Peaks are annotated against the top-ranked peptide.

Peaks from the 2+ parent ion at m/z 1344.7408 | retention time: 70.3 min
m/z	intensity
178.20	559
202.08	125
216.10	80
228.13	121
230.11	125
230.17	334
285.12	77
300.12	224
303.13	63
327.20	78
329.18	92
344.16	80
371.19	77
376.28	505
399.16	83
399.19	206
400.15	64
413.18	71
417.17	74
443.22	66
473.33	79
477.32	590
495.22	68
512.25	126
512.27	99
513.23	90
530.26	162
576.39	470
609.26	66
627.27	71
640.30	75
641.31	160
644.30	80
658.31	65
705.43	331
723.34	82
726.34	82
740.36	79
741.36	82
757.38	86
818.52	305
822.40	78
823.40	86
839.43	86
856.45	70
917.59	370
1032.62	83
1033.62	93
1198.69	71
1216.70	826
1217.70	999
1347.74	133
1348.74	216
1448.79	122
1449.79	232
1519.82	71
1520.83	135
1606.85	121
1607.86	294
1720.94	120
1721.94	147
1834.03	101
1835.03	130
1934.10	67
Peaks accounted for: 202.08 -> internal NS, 216.10 -> internal NT, 228.13 -> b2, 230.11 -> internal TQ, 230.17 -> tag ion, 285.12 -> internal SNT-H2O, 300.12 -> internal PSD, 303.13 -> internal SNT, 327.20 -> internal QVV, 329.18 -> internal TQV, 344.16 -> internal NTQ, 376.28 -> y1, 399.19 -> internal PSDV, 417.17 -> internal NSNT, 443.22 -> internal NTQV, 477.32 -> y2, 512.25 -> b5-H2O, 512.27 -> internal PSDVL, 513.23 -> b5-NH3, 530.26 -> b5, 576.39 -> y3, 640.30 -> b6-H2O, 641.31 -> internal PSDVLE, 658.31 -> b6, 705.43 -> y4, 740.36 -> b7-NH3, 757.38 -> b7, 818.52 -> y5, 839.43 -> b8-NH3, 856.45 -> b8, 917.59 -> y6, 1032.62 -> y7, 1033.62 -> y7 iso1, 1198.69 -> y9-H2O, 1216.70 -> y9, 1217.70 -> y9 iso1, 1347.74 -> y10, 1348.74 -> y10 iso1, 1448.79 -> y11, 1519.82 -> y12, 1606.85 -> y13
Proposed sequence: LNSNTQVVLLSATMPSDVLEVTK[TMT6plex]
Confidence: very high, 99%
Close rivals: none close
Mods: a TMT 6/10/11-plex tag on K23
Chemical formula: C114[13C]4H203N28[15N]O39S
Mass error: +1.9 ppm
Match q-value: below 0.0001
Source protein: Eukaryotic initiation factor 4A-I (Eif4a1, P60843)
Position in protein: 203-225
Residues the ladder does not order: L1-N2, S3-T5, P15-S16

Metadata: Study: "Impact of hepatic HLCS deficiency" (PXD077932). Organism: Mus musculus. Recorded for this sample: run type: fraction series; material: liver; genotype: Hlcs floxed; time: 24 h fasted; tmt mix: eGFP-injected control and iCre-injected Hlcs liver knockout; fraction: 3. Protease for the digest: trypsin. Fragmentation by HCD; spectra measured on Orbitrap Fusion Lumos.